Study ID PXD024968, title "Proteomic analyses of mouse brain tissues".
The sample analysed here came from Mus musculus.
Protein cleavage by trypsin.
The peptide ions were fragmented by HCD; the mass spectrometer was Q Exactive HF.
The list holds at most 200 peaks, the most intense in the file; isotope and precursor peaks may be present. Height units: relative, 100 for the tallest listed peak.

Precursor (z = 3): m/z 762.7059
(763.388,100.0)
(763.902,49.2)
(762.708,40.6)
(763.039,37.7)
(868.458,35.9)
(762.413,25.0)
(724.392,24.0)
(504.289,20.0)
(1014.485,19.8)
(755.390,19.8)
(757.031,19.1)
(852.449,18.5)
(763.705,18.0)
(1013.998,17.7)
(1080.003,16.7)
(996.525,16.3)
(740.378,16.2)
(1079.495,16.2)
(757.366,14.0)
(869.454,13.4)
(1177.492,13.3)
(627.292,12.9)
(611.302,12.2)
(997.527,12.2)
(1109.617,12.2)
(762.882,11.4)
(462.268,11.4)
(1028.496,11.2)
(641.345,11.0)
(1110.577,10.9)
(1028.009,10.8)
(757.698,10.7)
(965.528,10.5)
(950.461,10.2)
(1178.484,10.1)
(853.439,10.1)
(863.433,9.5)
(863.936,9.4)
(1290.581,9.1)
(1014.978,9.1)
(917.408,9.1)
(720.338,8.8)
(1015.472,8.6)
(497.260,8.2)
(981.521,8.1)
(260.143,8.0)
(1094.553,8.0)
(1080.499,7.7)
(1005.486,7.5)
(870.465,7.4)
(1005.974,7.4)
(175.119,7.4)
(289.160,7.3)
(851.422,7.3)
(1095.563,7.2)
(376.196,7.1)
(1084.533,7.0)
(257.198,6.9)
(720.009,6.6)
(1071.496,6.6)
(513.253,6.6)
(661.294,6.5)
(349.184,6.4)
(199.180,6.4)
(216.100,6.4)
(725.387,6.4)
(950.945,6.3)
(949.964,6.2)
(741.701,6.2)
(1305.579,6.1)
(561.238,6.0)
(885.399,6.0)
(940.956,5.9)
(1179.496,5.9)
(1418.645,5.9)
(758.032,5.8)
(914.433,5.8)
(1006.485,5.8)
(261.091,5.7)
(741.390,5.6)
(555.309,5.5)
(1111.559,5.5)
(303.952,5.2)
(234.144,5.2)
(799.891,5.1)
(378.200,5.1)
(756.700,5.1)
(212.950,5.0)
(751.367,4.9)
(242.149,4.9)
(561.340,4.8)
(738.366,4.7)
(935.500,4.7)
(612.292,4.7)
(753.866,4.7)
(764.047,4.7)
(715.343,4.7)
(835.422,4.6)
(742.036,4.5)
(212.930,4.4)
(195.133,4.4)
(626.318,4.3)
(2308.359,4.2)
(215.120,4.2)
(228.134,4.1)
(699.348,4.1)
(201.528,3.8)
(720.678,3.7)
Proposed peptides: none found
Measured neutral mass: 2285.096 Da